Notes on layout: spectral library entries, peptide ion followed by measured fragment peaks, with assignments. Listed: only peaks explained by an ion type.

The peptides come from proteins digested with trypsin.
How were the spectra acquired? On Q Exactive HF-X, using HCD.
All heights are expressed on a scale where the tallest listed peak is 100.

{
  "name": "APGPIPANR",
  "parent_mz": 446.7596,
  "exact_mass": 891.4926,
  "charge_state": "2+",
  "msms": [[457.258,100,"y4"],[724.420,76,"y7"],[411.241,50,"y8²⁺"],[141.104,35,"a2"],[667.398,25,"y6"],[169.100,22,"b2"],[175.122,16,"y1"],[334.202,13,"y6²⁺"],[365.223,10,"internal-PGPI"],[570.343,7,"y5"],[226.122,7,"b3"],[268.169,6,"internal-GPI"],[252.137,5,"internal-PGP"],[289.165,5,"y2"],[440.233,5,"y4-NH3"],[362.713,4,"y7²⁺"]]
}
Certainty: confident

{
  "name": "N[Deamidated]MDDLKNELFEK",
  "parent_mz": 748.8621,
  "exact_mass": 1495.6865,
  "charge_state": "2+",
  "msms": [[129.104,100,"y1-H2O"],[147.115,97,"y1"],[104.055,61,"immonium M"],[130.088,44,"y1-NH3"],[691.346,31,"y11²⁺"],[219.083,30,"a2"],[258.148,29,"y2-H2O"],[477.135,29,"b4"],[907.500,29,"y7"],[120.083,29,"immonium F"],[779.404,29,"y6"],[276.159,28,"y2"],[423.230,24,"y3"],[625.825,20,"y10²⁺"],[362.106,20,"b3"],[740.353,20,"p-NH3²⁺"],[247.078,18,"b2"],[1250.644,14,"y10"],[102.057,14,"immonium E"],[1020.587,13,"y8"],[1074.491,12,"b9"],[961.407,11,"b8"],[536.320,11,"y4"],[739.860,11,"p-H2O²⁺"],[1135.617,10,"y9"],[519.287,10,"y4-NH3"]]
}
Certainty: confident

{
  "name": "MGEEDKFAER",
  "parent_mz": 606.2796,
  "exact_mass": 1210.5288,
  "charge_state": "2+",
  "msms": [[540.758,100,"y9²⁺"],[104.055,64,"immonium M"],[522.274,59,"y4"],[175.121,56,"y1"],[1080.507,53,"y9"],[894.442,47,"y7"],[189.072,44,"b2"],[650.373,44,"y5"],[765.401,40,"y6"],[597.272,36,"p-H2O²⁺"],[318.117,34,"b3"],[375.204,27,"y3"],[503.247,26,"y8-H2O²⁺"],[438.720,23,"y7-H2O²⁺"],[304.163,19,"y2"],[102.056,19,"immonium E"],[512.246,17,"y8²⁺"],[562.186,15,"b5"],[531.753,15,"y9-H2O²⁺"],[316.118,13,"internal-GEE"],[1023.484,12,"y8"],[447.724,10,"y7²⁺"],[120.082,9,"immonium F"],[476.260,9,"internal-KFAE"],[161.075,8,"a2"],[447.159,8,"b4"],[1063.476,7,"y9-NH3"],[837.351,7,"b7"]]
}
Certainty: confident

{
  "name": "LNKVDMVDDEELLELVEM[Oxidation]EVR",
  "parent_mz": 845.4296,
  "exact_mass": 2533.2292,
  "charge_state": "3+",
  "msms": [[778.385,100,"y6"],[679.320,89,"y5"],[1020.515,85,"y8"],[175.121,79,"y1"],[891.473,64,"y7"],[274.191,48,"y2"],[827.471,37,"y7-CH4SO"],[714.387,37,"y6-CH4SO"],[1288.586,36,"b11"],[550.272,31,"y4"],[1133.609,30,"y9"],[956.511,28,"y8-CH4SO"],[102.057,26,"immonium E"],[403.236,26,"y3"],[356.225,24,"internal-ELL"],[489.152,22,"internal-DDEE"],[1401.674,22,"b12"],[800.446,20,"b7"],[228.138,18,"b2"],[1069.601,17,"y9-CH4SO"],[644.801,17,"b11²⁺"],[104.055,16,"immonium M"],[455.303,14,"b4"],[1171.573,13,"b20-H2O²⁺"],[374.124,12,"internal-DEE"],[486.271,12,"y4-CH4SO"],[915.469,11,"b8"]]
}
Certainty: confident

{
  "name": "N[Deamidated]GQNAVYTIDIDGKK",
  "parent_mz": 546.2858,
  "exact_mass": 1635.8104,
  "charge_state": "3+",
  "msms": [[136.078,100,"immonium Y"],[675.376,85,"y6"],[129.104,64,"y1-H2O"],[1052.577,51,"y9"],[889.510,50,"y8"],[788.462,43,"y7"],[332.234,34,"y3"],[147.115,33,"y1"],[560.348,31,"y5"],[517.783,29,"y9-H2O²⁺"],[469.175,25,"b5-NH3"],[447.264,25,"y4"],[187.147,24,"internal-TI-CO"],[186.090,24,"internal-GQ"],[486.199,23,"b5"],[285.160,21,"internal-NAV"],[526.793,20,"y9²⁺"],[173.058,18,"b2"],[585.269,17,"b6"],[145.063,17,"a2"],[101.073,16,"immonium Q"],[201.126,15,"internal-ID-CO"],[301.119,14,"b3"],[265.122,14,"internal-YT"],[130.088,13,"y1-NH3"],[283.107,13,"b3-H2O"],[568.243,13,"b6-NH3"],[229.121,12,"internal-ID"],[186.126,11,"internal-GK"],[215.143,11,"internal-TI"],[237.125,11,"internal-YT-CO"],[171.115,10,"internal-AV"],[158.095,10,"internal-GQ-CO"],[761.412,10,"y14²⁺"],[1034.557,8,"y9-H2O"],[415.159,8,"b4"],[330.172,8,"internal-TID"],[576.327,8,"y10²⁺"],[143.120,8,"internal-AV-CO"],[748.336,8,"b7"],[301.155,8,"internal-DGK"],[445.259,8,"y8²⁺"],[1151.638,7,"y10"],[660.357,7,"y12-NH3²⁺"],[394.735,7,"y7²⁺"],[831.373,7,"b8-H2O"],[247.111,7,"internal-YT-H2O"],[493.238,7,"internal-YTID"],[398.137,7,"b4-NH3"],[243.112,6,"internal-QN"],[611.848,6,"y11²⁺"]]
}
Certainty: probable